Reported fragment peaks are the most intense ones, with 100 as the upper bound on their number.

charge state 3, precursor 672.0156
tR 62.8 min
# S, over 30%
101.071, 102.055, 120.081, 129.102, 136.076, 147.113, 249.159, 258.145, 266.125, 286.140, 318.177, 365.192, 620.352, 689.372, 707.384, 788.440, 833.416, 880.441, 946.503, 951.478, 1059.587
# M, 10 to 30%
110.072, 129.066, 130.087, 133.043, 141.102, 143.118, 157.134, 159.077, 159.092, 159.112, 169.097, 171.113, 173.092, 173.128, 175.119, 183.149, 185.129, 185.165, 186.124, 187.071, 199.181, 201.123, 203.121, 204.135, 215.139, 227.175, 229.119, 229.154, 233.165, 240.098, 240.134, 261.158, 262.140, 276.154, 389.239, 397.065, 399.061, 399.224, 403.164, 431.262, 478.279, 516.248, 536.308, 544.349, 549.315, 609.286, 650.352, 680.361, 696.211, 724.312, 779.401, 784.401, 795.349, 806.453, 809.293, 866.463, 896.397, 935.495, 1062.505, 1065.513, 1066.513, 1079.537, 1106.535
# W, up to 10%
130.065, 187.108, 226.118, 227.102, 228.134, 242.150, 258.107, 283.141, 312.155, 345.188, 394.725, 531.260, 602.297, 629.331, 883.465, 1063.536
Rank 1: (cam)-AHVLAASVEQATENFLEK
P(correct): 75%
Other candidates: AH(cam)VLAASVEQATENFLEK [15%]
Observed mass: 2013.025 Da
Peaks accounted for, assuming the first: a1+ = 101.071, imm(E) = 102.055, imm(H) = 110.072, imm(F) = 120.081, b1+ = 129.066, y1-H2O+ = 129.102, y1-NH3+ = 130.087, y1+ = 147.113, y2-H2O+ = 258.145, b2+ = 266.125, y2+ = 276.154, b7-H2O++ = 345.188, b3+ = 365.192, y3+ = 389.239, b8-H2O++ = 394.725, b4+ = 478.279, y4+ = 536.308, b5+ = 549.315, b6+ = 620.352, y17+++ = 629.331, y5+ = 650.352, b7-H2O+ = 689.372, b7+ = 707.384, y6+ = 779.401, b8-H2O+ = 788.440, b8+ = 806.453, y7+ = 880.441, b9+ = 935.495, y8+ = 951.478, y9-NH3+ = 1062.505, y9+ = 1079.537

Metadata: Species in the dataset: Homo sapiens and Mus musculus. Sample details: strain: 4T1 (breast cancer cell line); material: exosomes from cell culture supernatant; extract: sequential ultracentrifugation, tryptic digest. The proteins had been digested by trypsin. Fragmentation was carried out by HCD.